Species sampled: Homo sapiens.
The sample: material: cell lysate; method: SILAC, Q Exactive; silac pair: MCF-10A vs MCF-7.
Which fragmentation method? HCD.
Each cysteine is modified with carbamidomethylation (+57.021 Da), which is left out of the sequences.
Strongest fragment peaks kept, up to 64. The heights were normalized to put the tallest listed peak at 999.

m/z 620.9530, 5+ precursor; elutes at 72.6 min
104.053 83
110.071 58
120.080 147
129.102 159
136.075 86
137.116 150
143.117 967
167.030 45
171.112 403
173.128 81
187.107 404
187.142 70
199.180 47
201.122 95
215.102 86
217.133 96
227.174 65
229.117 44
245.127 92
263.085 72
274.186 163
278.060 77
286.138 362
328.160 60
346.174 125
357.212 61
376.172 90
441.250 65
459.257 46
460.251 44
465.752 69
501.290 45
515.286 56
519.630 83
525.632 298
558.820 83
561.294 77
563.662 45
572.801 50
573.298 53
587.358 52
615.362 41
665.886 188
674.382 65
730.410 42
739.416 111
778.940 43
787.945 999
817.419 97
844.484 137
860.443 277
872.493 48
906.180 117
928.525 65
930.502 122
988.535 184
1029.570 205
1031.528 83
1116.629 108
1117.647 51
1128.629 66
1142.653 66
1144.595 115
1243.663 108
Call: GLDVTSLRPFDLVIPFTIKKGEITGEVR [confident, 99%]
Chemical formula: C142H234N36O41; Calculated monoisotopic mass: 3099.7332 Da; Cleavages seen: 16 of 27; From protein: Filamin-A (FLNA, P21333); Protein positions: 1782-1809; Measured neutral mass: 3099.729 Da
Fragment assignments: 120.080 F immonium; 143.117 a2; 171.112 b2; 173.128 VT-28 internal; 187.107 DV-28 internal; 201.122 VT internal; 215.102 DV internal; 217.133 PF-28 internal; 229.117 LD internal; 245.127 PF internal; 274.186 y2; 286.138 b3; 346.174 PFT internal; 459.257 IPFT internal; 460.251 y4; 525.632 y14^3+; 558.820 y10^2+; 561.294 y5; 615.362 y11^2+; 665.886 y12^2+; 674.382 y6; 730.410 y13-18^2+; 739.416 y13^2+; 778.940 y14-18^2+; 787.945 y14^2+; 844.484 y15^2+; 860.443 y8; 872.493 y23^3+; 906.180 y24^3+; 988.535 y9; 1116.629 y10